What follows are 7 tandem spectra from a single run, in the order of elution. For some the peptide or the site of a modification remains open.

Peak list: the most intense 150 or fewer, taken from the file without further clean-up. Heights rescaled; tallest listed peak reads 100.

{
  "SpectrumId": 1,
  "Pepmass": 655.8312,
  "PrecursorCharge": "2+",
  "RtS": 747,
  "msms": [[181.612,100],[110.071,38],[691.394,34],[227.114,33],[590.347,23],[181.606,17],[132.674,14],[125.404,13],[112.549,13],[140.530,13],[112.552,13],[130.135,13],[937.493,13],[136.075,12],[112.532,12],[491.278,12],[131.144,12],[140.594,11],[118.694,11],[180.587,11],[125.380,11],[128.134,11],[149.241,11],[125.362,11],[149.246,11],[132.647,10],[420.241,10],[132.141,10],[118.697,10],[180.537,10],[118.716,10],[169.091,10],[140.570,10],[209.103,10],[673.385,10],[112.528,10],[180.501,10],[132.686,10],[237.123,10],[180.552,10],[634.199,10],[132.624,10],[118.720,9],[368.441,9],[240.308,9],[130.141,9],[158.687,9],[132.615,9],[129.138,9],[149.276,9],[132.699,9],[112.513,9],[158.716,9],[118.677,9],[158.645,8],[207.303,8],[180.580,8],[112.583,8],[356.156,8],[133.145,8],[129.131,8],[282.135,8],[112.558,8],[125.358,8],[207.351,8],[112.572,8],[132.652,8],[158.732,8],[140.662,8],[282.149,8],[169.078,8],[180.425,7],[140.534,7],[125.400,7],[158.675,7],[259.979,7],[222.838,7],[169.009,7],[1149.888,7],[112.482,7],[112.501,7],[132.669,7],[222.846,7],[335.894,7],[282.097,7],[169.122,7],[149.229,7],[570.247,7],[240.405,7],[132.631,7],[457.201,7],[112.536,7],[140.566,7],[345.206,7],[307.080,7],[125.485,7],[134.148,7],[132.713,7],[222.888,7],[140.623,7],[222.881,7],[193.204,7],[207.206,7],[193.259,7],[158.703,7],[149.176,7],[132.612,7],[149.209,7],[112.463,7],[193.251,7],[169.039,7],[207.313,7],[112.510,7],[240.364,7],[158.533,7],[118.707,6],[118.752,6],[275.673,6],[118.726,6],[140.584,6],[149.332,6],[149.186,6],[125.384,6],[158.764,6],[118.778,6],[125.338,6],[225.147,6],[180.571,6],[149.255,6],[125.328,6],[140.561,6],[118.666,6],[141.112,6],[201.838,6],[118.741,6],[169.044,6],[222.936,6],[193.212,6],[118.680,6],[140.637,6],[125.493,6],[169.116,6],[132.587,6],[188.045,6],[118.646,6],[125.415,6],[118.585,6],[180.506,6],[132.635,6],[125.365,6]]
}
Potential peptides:
  (+304.21)-DAVTYTEHA | 0.99
Marked peaks:
mz,ion
110.071,Imm-H
691.394,b4
227.114,y2
590.347,b3
130.135,tag reporter
937.493,b6-18
136.075,Imm-Y
491.278,b2
131.144,tag reporter
128.134,tag reporter
420.241,b1
132.141,tag reporter
209.103,y2-18
673.385,b4-18
130.141,tag reporter
129.138,tag reporter
356.156,y3
133.145,tag reporter
129.131,tag reporter
457.201,y4
134.148,tag reporter

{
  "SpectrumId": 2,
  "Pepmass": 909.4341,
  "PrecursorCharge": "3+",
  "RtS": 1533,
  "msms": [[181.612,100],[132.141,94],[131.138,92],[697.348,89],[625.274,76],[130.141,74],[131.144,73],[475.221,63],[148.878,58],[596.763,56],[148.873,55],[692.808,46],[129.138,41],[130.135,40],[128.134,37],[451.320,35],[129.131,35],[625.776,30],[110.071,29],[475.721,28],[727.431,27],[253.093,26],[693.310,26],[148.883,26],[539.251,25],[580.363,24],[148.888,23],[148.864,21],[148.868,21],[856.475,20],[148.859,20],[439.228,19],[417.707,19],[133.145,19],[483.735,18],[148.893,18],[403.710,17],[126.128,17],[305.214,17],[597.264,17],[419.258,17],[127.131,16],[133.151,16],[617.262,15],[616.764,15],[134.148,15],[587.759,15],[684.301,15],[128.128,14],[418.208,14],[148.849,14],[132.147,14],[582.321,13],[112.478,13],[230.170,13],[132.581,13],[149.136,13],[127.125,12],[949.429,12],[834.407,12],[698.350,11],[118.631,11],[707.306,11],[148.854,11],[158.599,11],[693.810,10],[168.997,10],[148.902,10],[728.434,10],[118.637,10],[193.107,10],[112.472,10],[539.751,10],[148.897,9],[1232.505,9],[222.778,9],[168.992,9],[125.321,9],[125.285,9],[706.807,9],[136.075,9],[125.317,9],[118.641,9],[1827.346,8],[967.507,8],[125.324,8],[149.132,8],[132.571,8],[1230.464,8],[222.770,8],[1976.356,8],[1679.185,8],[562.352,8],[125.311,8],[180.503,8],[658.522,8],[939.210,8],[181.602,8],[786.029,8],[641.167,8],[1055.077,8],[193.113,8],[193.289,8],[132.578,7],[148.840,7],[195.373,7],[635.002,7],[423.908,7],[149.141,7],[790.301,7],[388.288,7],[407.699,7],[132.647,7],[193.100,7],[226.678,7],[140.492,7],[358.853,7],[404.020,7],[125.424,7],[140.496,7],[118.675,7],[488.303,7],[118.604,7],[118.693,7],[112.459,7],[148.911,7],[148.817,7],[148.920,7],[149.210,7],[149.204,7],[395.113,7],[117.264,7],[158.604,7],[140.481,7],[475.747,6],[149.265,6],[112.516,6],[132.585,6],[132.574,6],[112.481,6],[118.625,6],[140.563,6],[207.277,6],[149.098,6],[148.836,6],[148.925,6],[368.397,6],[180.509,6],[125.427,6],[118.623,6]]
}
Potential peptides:
  (+304.21)-NYDHDQDGYISQEEFEK(+304.21) with an M+1 precursor | 0.98
Marked peaks:
mz,ion
132.141,tag reporter
131.138,tag reporter
697.348,b3
625.274,b8^2+
130.141,tag reporter
131.144,tag reporter
475.221,b5^2+
596.763,b7^2+
129.138,tag reporter
130.135,tag reporter
128.134,tag reporter
451.320,y1
129.131,tag reporter
625.776,b8^2+ M+1
110.071,Imm-H
475.721,b5^2+ M+1
727.431,y3
539.251,b6^2+
580.363,y2
856.475,y4
417.707,b4^2+
133.145,tag reporter
126.128,tag reporter
305.214,cleaved tag
597.264,b7^2+ M+1
419.258,b1
127.131,tag reporter
133.151,tag reporter
617.262,b8-17^2+ M+1
616.764,b8-17^2+
134.148,tag reporter
587.759,b7-18^2+
128.128,tag reporter
418.208,b4^2+ M+1
132.147,tag reporter
582.321,b2
127.125,tag reporter
949.429,b5
834.407,b4
698.350,b3 M+1
707.306,b9^2+ M+1
728.434,y3 M+1
539.751,b6^2+ M+1
1232.505,b8-17
706.807,b9^2+
136.075,Imm-Y
967.507,y5-18
562.352,y2-18

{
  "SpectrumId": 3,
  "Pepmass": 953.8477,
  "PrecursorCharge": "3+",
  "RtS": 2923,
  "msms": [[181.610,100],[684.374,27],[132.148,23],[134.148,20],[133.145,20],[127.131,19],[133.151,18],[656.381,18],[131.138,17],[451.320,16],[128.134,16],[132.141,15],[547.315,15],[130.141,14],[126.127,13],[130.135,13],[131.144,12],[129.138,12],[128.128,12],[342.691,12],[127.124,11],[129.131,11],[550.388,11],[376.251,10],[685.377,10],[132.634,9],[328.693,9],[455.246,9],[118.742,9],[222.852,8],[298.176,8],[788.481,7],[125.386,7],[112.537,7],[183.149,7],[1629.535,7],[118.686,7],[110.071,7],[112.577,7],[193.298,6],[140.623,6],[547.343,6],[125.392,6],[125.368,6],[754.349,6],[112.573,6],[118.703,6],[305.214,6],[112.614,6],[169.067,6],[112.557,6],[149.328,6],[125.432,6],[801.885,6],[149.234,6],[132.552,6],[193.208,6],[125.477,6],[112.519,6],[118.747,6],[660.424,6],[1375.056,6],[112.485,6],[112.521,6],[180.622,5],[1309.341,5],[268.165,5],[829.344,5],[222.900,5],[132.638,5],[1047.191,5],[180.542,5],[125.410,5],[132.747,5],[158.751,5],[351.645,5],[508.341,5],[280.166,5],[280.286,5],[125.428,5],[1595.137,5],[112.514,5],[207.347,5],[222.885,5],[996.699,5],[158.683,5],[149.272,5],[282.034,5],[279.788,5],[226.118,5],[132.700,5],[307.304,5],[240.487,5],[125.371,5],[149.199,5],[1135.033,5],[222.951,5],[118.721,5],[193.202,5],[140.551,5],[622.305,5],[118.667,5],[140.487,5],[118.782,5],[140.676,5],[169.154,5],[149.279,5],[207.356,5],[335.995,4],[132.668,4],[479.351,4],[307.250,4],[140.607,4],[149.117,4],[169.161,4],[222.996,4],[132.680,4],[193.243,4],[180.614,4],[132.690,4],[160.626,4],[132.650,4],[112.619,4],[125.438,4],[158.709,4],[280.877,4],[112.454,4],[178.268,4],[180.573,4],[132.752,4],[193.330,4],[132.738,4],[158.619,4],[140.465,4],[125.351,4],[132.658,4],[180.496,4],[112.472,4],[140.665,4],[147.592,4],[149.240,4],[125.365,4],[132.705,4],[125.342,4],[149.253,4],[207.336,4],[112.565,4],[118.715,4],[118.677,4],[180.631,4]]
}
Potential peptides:
  (+304.21)-ANGHPQQNGEGEPVTLFEVVK(+304.21) with an M+1 precursor | 0.60
  (+304.21)-ANGHPQQN(+0.98)GEGEPVTLFEVVK(+304.21) | 0.15
The 1 Da shift has two readings: isotope or deamidation.
Marked peaks for the first candidate:
mz,ion
684.374,b4
132.148,tag reporter
134.148,tag reporter
133.145,tag reporter
127.131,tag reporter
133.151,tag reporter
656.381,a4
131.138,tag reporter
451.320,y1
128.134,tag reporter
132.141,tag reporter
547.315,b3
130.141,tag reporter
126.127,tag reporter
130.135,tag reporter
131.144,tag reporter
129.138,tag reporter
128.128,tag reporter
342.691,b4^2+
127.124,tag reporter
129.131,tag reporter
550.388,y2
376.251,b1
685.377,b4 M+1
455.246,b6^2+
110.071,Imm-H
305.214,cleaved tag
801.885,b13-18^2+

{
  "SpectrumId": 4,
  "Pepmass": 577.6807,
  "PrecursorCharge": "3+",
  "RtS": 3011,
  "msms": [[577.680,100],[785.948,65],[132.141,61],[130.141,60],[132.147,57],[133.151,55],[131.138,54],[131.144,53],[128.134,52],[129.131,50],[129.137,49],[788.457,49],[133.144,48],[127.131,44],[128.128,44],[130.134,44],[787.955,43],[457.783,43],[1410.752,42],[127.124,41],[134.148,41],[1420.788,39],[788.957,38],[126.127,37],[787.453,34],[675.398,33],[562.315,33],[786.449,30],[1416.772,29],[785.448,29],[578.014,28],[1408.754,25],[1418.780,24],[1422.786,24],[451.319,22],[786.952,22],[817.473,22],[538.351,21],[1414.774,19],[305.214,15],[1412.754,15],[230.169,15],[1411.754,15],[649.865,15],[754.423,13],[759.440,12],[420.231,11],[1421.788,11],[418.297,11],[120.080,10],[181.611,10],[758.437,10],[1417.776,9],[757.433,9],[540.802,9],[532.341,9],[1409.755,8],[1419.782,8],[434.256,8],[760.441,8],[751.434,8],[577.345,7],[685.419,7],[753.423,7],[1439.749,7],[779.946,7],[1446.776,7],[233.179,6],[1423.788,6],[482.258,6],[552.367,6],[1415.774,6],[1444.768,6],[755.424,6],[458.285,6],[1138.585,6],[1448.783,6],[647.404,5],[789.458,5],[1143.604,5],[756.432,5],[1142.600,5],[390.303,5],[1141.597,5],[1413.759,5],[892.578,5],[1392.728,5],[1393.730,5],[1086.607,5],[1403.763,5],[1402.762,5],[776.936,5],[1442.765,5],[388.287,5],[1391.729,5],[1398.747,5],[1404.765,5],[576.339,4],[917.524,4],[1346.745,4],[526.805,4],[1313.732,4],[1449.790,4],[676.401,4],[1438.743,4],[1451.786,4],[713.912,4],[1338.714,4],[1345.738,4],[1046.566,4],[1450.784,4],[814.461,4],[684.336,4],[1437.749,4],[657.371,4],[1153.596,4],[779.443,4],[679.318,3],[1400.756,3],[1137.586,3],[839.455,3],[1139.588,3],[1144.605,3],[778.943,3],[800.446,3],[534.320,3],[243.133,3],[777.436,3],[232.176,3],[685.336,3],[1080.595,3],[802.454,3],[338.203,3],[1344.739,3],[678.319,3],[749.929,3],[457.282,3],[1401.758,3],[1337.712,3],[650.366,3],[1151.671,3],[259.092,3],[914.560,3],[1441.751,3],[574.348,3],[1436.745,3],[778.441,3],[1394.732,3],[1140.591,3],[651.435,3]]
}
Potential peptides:
  (+304.21)-LNIGDLQVTK(+304.21) + a sodium ion in place of a proton (+21.982 Da) (site open) | 0.40
Marked peaks:
mz,ion
577.680,p^3+
132.141,tag reporter
130.141,tag reporter
132.147,tag reporter
133.151,tag reporter
131.138,tag reporter
131.144,tag reporter
128.134,tag reporter
129.131,tag reporter
129.137,tag reporter
133.144,tag reporter
127.131,tag reporter
128.128,tag reporter
130.134,tag reporter
127.124,tag reporter
134.148,tag reporter
126.127,tag reporter
578.014,p^3+ M+1
451.319,y1
305.214,cleaved tag
418.297,b1
532.341,b2
685.419,b4-17
552.367,y2
390.303,a1
892.578,y5
1086.607,y7
1313.732,y9
657.371,y9^2+
839.455,b5
1080.595,b7
651.435,y3

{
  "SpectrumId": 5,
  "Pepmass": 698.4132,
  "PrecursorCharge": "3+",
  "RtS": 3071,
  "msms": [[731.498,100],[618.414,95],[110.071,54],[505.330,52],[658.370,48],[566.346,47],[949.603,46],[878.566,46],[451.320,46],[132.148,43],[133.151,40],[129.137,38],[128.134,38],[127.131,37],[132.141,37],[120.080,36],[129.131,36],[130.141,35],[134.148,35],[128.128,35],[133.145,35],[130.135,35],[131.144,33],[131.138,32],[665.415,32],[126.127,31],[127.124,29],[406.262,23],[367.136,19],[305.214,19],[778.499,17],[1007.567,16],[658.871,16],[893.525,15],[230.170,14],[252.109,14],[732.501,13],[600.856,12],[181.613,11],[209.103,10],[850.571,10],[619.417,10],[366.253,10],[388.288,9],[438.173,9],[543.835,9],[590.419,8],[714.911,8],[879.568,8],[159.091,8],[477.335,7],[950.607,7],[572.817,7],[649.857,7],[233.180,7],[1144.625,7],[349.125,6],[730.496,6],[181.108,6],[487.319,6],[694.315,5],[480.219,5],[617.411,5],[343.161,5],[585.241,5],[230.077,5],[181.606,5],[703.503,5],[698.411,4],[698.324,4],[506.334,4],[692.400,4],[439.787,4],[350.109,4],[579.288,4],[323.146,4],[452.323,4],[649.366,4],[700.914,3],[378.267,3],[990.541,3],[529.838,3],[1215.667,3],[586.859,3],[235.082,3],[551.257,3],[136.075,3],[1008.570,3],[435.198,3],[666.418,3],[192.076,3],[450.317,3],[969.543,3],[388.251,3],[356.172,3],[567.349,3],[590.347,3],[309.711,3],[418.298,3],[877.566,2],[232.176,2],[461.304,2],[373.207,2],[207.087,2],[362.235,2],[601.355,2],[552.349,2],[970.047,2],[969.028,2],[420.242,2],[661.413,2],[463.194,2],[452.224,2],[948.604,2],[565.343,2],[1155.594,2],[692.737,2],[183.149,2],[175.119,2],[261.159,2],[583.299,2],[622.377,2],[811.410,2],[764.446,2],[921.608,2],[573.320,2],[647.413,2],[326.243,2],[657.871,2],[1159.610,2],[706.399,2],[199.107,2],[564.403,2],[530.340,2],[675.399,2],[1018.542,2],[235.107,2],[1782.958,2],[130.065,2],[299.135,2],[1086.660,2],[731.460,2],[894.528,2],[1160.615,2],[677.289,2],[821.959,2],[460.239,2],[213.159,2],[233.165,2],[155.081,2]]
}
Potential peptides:
  (+304.21)-TVILFAHNDLVDK(+304.21) | 0.99
Marked peaks:
mz,ion
731.498,b4
618.414,b3
110.071,Imm-H
505.330,b2
658.370,b9^2+
566.346,y2
949.603,b6
878.566,b5
451.320,y1
132.148,tag reporter
133.151,tag reporter
129.137,tag reporter
128.134,tag reporter
127.131,tag reporter
132.141,tag reporter
120.080,Imm-F
129.131,tag reporter
130.141,tag reporter
134.148,tag reporter
128.128,tag reporter
133.145,tag reporter
130.135,tag reporter
131.144,tag reporter
131.138,tag reporter
665.415,y3
126.127,tag reporter
127.124,tag reporter
406.262,b1
367.136,int HND
305.214,cleaved tag
778.499,y4
1007.567,y6
658.871,b9^2+ M+1
893.525,y5
252.109,int HN
732.501,b4 M+1
600.856,b8^2+
209.103,int AH
850.571,a5
619.417,b3 M+1
438.173,int AHND
543.835,b7^2+
590.419,a3
714.911,b10^2+
879.568,b5 M+1
477.335,a2
950.607,b6 M+1
572.817,y7^2+
649.857,b9-17^2+
1144.625,y7
181.108,int AH-28
487.319,b2-18
480.219,int HNDL
343.161,int NDL
230.077,int ND
703.503,a4
698.411,p^3+
506.334,b2 M+1
323.146,int AHN
452.323,y1 M+1
649.366,b9-18^2+
378.267,a1
990.541,y6-17
1215.667,y8
1008.570,y6 M+1
666.418,y3 M+1
356.172,int FAH
567.349,y2 M+1
601.355,b8^2+ M+1
261.159,int LF
764.446,b11^2+
921.608,a6
573.320,y7^2+ M+1
326.243,int VIL
706.399,b10-17^2+
1086.660,b7
894.528,y5 M+1
821.959,b12^2+
213.159,int VI
233.165,int LF-28

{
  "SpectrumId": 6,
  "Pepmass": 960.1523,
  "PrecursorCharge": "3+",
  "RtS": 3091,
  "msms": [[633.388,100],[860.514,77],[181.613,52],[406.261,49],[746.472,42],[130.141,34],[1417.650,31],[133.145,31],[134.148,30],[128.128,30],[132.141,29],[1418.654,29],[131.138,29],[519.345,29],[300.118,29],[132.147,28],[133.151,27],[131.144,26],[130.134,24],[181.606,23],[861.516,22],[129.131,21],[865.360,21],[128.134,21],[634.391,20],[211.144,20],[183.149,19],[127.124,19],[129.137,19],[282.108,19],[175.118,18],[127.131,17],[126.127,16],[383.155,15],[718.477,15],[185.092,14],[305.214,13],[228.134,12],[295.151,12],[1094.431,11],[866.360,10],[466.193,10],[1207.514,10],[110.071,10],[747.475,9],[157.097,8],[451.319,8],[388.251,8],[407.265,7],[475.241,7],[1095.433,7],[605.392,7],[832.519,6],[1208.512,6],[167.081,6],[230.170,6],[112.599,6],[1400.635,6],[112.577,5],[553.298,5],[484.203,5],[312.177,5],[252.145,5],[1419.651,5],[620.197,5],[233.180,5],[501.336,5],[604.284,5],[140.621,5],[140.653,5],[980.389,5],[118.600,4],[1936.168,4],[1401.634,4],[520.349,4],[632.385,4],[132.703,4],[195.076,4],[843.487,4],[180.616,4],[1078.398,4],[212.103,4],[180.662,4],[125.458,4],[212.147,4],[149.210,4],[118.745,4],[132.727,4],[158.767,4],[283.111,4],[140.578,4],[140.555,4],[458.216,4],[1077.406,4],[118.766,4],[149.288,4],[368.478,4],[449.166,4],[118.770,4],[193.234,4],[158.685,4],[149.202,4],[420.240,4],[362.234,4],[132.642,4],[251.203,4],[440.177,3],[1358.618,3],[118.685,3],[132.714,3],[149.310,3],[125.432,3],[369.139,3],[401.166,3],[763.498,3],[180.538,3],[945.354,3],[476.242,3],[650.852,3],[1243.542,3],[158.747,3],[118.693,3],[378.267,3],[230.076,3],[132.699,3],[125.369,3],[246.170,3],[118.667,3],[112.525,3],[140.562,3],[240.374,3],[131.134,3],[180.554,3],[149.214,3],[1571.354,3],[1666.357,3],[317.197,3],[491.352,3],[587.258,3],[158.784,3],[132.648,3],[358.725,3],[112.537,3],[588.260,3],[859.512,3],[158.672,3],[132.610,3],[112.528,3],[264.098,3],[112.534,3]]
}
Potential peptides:
  (+304.21)-TININPSDTTVPLLNDC(+57.02)TEYHR with an M+1 precursor | 0.99
Marked peaks:
mz,ion
633.388,b3
860.514,b5
406.261,b1
746.472,b4
130.141,tag reporter
1417.650,y11
133.145,tag reporter
134.148,tag reporter
128.128,tag reporter
132.141,tag reporter
1418.654,y11 M+1
131.138,tag reporter
519.345,b2
300.118,int PSD
132.147,tag reporter
133.151,tag reporter
131.144,tag reporter
130.134,tag reporter
861.516,b5 M+1
129.131,tag reporter
865.360,y6
128.134,tag reporter
634.391,b3 M+1
211.144,int PL
183.149,int PL-28
127.124,tag reporter
129.137,tag reporter
282.108,int PSD-18
175.118,y1
127.131,tag reporter
126.127,tag reporter
718.477,a4
185.092,int PS
305.214,cleaved tag
228.134,int IN
295.151,y2-17
1094.431,y8
866.360,y6 M+1
1207.514,y9
110.071,Imm-H
747.475,b4 M+1
157.097,int PS-28
407.265,b1 M+1
475.241,y3
1095.433,y8 M+1
605.392,a3
832.519,a5
1208.512,y9 M+1
167.081,int PS-18
1400.635,y11-17
553.298,int PLLND
312.177,y2
1419.651,y11 M+2
501.336,b2-18
604.284,y4
980.389,y7
1401.634,y11-17 M+1
520.349,b2 M+1
843.487,b5-17
212.103,int NP
212.147,int PL M+1
283.111,int PSD-18 M+1
458.216,y3-17
1077.406,y8-17
401.166,int PSDT
476.242,y3 M+1
378.267,a1
230.076,int ND
131.134,tag reporter
491.352,a2
587.258,y4-17
588.260,y4-17 M+1

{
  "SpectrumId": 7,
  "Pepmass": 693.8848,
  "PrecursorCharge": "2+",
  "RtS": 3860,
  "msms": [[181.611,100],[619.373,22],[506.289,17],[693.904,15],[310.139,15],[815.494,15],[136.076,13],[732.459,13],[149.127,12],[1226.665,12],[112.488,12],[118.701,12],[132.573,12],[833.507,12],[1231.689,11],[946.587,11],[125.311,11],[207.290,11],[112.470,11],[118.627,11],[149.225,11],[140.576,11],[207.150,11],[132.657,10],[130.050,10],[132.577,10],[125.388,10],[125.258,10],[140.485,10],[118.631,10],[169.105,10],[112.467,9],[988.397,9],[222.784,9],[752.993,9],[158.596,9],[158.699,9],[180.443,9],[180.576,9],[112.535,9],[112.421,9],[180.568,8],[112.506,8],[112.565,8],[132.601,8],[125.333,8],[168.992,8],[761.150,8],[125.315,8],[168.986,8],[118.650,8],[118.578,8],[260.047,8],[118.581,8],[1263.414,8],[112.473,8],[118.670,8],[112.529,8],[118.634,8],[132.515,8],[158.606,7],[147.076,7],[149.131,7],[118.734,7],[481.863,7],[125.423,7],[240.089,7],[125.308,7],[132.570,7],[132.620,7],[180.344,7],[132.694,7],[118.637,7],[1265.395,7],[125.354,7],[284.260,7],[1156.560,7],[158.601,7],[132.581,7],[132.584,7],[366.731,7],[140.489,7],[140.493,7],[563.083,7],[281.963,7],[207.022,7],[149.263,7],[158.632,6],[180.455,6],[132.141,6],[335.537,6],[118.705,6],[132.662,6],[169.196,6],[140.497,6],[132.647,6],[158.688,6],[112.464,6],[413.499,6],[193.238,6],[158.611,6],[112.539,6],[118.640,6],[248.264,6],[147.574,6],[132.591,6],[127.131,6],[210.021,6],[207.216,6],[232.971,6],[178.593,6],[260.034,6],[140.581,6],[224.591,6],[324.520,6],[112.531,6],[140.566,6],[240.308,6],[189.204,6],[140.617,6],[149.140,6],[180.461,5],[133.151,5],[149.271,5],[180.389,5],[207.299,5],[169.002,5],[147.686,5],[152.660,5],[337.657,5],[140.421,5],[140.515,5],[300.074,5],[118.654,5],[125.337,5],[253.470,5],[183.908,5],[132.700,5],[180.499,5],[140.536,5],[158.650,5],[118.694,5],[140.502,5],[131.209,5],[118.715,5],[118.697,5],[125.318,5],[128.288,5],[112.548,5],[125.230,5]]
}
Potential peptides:
  (+304.21)-SNILTLMYQ | 0.90
Marked peaks:
mz,ion
619.373,b3
506.289,b2
310.139,y2
815.494,b5-18
136.076,Imm-Y
732.459,b4
833.507,b5
946.587,b6
147.076,y1
132.141,tag reporter
127.131,tag reporter
133.151,tag reporter

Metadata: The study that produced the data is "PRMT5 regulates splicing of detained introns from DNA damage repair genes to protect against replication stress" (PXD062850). Organism(s): Homo sapiens. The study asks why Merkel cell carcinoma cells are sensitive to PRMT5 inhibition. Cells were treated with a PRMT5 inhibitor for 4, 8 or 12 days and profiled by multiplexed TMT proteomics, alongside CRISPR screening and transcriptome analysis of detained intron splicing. The sample: material: Merkel cell carcinoma cells. The digestion used trypsin. Fragmentation by HCD; spectra measured on Orbitrap Eclipse.